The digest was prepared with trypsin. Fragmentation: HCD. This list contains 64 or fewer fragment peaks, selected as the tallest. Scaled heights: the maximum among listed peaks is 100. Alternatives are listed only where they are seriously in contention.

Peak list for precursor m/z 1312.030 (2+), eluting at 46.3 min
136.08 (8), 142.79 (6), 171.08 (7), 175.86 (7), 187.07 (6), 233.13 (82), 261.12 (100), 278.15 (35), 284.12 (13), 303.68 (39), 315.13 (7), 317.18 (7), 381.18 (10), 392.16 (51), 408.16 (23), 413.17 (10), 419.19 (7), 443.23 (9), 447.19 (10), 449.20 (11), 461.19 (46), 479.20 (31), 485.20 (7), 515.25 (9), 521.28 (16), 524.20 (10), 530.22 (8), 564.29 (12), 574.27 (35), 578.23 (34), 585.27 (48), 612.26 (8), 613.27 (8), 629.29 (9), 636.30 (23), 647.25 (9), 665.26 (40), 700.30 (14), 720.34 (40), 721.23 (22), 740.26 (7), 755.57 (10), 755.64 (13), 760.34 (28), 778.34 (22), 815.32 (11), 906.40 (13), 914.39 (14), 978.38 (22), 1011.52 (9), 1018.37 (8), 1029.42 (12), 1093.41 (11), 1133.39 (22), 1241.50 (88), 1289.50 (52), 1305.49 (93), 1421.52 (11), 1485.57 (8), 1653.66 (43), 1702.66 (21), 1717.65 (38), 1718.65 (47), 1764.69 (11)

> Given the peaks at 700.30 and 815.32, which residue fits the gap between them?
The gap amounts to 115.02; the matching residue is aspartate (D) at residue mass 115.03.

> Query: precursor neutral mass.
Subtract 1.00728 from the m/z and multiply the result by 2: 2622.045 Da.

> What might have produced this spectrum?
GEPYMSIQPAEDPDDYDDGFSM[+15.9949]K
Assignment confidence: firm, 99%

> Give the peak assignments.
136.08 = imm. Y | 187.07 = b2 | 284.12 = b3 | 317.18 = y3-64 | 381.18 = y3 | 392.16 = int(PYM) | 413.17 = int(PAED) | 419.19 = a4 | 447.19 = b4 | 479.20 = int(PYMS) | 578.23 = b5 | 585.27 = y5 | 636.30 = y6-64 | 647.25 = b6-18 | 665.26 = b6 | 700.30 = y6 | 720.34 = int(PYMSIQ) | 721.23 = int(PDDYDD) | 760.34 = b7-18 | 778.34 = b7 | 815.32 = y7 | 906.40 = b8 | 914.39 = y8-64 | 978.38 = y8 | 1029.42 = y9-64 | 1093.41 = y9 | 1241.50 = y11-64 | 1305.49 = y11 | 1485.57 = y13-64 | 1653.66 = y15-64 | 1717.65 = y15 | 1718.65 = y15 M+1

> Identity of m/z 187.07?
m/z 187.07 is labelled b2, which refers to the first 2 residues (GE), charge 1+.

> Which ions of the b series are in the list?
b2, b3, b4, b5, b6, b7 and b8.

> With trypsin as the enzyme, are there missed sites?
None present.